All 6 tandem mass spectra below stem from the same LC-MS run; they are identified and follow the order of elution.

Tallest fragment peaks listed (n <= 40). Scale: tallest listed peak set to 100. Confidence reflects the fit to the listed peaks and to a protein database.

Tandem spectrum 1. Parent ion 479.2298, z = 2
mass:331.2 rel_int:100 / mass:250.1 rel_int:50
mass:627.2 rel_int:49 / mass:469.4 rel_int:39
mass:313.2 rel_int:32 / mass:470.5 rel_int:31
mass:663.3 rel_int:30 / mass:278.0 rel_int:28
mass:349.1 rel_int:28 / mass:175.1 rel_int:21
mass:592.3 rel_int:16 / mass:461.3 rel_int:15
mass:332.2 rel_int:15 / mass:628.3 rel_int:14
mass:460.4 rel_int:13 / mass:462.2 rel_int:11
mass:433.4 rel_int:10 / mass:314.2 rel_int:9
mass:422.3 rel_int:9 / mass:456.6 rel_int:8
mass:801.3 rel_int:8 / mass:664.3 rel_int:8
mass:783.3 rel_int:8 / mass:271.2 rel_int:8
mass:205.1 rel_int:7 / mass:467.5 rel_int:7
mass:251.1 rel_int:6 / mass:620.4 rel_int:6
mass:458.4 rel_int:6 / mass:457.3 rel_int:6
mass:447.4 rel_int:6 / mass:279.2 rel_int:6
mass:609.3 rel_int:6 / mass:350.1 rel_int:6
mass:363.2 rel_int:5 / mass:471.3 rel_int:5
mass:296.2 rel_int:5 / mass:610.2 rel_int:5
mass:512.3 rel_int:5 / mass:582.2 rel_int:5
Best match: [+57.0215]-GYAYDRR
Assignment confidence: 0.90
Explained peaks:
y1	175.1
y2	331.2
y6^2	422.3
b2	278.0
b3	349.1
b4	512.3
b5	627.2
b6	783.3
y2-H2O	313.2
y4-NH3	592.3
y5-NH3	663.3
a2	250.1
b3 M+1	350.1
b5 M+1	628.3
y5-NH3 M+1	664.3

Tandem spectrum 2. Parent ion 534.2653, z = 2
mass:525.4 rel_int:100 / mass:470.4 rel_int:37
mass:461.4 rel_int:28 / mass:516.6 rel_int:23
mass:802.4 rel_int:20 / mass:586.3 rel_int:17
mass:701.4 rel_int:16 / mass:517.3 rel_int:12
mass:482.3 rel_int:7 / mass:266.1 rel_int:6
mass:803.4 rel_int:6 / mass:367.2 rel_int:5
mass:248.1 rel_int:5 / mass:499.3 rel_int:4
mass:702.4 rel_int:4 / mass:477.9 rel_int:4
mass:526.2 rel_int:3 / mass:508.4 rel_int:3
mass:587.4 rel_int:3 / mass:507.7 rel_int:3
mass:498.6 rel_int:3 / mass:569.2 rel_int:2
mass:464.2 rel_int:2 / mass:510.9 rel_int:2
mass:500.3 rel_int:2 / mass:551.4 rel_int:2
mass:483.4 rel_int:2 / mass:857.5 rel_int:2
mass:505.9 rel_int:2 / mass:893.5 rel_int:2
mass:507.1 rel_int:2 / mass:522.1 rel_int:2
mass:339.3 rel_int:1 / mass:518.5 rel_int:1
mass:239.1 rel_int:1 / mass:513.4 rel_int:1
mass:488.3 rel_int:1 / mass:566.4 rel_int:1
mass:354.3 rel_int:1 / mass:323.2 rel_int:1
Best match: GAHTDSPNLR
Assignment confidence: 0.99
Explained peaks:
y4	499.3
y5	586.3
y6	701.4
y7	802.4
y8^2	470.4
b3	266.1
b4	367.2
b6	569.2
y8-H2O^2	461.4
b3-H2O	248.1
b5-H2O	464.2
prec-H2O^2	525.4
y5 M+1	587.4
y6 M+1	702.4
y7 M+1	803.4

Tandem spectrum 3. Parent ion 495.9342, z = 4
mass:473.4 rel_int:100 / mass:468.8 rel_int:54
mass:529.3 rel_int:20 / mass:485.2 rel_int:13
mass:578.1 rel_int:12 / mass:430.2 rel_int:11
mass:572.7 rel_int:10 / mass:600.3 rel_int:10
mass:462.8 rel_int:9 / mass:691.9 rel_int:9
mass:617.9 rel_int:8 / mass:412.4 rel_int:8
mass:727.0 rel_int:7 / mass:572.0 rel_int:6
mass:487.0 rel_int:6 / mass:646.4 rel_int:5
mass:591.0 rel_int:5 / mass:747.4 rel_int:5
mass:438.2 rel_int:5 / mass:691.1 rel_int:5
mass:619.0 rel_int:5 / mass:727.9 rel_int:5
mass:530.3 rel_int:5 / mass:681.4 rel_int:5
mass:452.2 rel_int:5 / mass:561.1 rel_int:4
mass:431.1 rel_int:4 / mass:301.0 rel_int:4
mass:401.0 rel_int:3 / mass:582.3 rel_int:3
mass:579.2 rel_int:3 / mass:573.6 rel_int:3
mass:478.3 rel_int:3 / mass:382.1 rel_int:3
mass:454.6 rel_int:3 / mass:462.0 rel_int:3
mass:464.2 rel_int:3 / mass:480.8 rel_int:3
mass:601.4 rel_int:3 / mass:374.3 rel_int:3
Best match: C[+57.0215]C[+57.0215]AADDKEAC[+57.0215]FAVEGPK + an iron(III) ion in place of three protons (+52.911 Da) (site open)
Assignment confidence: 0.90
Explained peaks:
y4	430.2
y5	529.3
y6	600.3
y7	747.4
y12^3	468.8
b5	578.1
b10^2	617.9
y6-H2O	582.3
y4 M+1	431.1
y5 M+1	530.3
b5 M+1	579.2
y6 M+1	601.4

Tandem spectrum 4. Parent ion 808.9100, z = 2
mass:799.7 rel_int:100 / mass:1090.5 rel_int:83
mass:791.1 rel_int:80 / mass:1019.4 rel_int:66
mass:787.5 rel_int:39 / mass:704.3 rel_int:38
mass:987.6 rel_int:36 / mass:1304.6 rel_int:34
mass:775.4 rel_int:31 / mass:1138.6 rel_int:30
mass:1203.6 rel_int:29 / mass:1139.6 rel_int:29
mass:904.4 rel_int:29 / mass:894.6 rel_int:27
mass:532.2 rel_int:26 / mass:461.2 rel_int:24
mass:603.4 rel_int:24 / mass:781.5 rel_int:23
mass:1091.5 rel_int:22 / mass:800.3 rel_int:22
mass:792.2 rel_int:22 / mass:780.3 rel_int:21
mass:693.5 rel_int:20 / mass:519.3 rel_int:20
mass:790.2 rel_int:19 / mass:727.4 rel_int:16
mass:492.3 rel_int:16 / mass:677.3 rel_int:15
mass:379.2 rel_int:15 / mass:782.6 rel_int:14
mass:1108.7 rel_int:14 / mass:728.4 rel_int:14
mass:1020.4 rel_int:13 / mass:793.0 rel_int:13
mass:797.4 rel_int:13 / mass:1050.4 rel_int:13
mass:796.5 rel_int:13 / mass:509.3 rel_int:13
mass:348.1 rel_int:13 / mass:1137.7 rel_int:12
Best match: QALTLADQ[+0.9840]ATAAGDAAK
Assignment confidence: 0.99
Explained peaks:
y5	461.2
y6	532.2
y7	603.4
y8	704.3
y9	775.4
y10	904.4
y11	1019.4
y12	1090.5
y13	1203.6
y14	1304.6
y9-H2O^2	379.2
b5-H2O	509.3
b12-H2O	1138.6
prec-H2O^2	799.7
y11 M+1	1020.4
y12 M+1	1091.5

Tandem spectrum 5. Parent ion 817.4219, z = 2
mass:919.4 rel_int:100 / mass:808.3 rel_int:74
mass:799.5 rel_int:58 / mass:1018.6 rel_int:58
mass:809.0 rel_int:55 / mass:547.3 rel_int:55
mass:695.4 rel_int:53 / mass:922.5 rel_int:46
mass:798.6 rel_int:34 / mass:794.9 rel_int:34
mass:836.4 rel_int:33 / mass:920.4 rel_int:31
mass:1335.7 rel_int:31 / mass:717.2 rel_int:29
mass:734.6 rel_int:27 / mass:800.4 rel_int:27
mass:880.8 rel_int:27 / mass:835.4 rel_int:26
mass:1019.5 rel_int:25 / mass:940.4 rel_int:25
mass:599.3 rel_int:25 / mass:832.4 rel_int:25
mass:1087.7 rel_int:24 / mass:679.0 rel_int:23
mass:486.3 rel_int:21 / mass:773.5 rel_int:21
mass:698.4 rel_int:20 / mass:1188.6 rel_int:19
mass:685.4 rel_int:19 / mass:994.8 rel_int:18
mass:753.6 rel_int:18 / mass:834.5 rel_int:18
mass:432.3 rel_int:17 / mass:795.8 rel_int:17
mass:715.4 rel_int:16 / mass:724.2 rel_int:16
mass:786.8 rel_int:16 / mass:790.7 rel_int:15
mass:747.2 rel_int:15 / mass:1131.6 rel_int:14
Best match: QGIFGLVSDAVN[+0.9840]AWR
Assignment confidence: 0.98
Explained peaks:
y3	432.3
y4	547.3
y7	832.4
y8	919.4
y9	1018.6
y10	1131.6
y11	1188.6
y12	1335.7
y14^2	753.6
b7	715.4
b11	1087.7
b5-NH3	486.3
b6-NH3	599.3
b7-NH3	698.4
prec-H2O^2	808.3
y8 M+1	920.4
y9 M+1	1019.5

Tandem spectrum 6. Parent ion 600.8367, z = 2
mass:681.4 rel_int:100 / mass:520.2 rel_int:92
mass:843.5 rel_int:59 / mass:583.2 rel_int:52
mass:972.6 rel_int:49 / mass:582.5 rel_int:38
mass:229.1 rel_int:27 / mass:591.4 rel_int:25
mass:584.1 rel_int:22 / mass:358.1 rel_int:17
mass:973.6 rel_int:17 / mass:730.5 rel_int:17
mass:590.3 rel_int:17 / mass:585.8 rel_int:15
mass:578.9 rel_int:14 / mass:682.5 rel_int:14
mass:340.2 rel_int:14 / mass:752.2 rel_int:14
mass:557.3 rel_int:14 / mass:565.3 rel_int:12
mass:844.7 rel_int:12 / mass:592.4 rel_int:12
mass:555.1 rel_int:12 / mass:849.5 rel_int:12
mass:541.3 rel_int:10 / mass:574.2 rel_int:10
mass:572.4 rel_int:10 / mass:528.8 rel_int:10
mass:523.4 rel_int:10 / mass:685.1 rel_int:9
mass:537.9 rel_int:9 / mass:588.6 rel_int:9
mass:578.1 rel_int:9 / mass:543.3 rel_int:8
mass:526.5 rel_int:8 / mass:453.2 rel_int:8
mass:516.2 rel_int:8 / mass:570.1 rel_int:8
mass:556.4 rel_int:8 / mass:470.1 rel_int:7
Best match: FGFPAPLLEPL
Assignment confidence: 0.99
Explained peaks:
y2	229.1
y3	358.1
y6	681.4
y7	752.2
y8	849.5
b5	520.2
b7	730.5
b8	843.5
b9	972.6
y3-H2O	340.2
y4-H2O	453.2
y6 M+1	682.5
b8 M+1	844.7
b9 M+1	973.6

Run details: The biological source of the sample is Mycobacterium tuberculosis variant bovis BCG. The protein sample was treated with trypsin for digestion. The peptides were measured on LTQ Orbitrap Velos Pro. Low-resolution MS/MS; allow 0.5 m/z on fragment masses.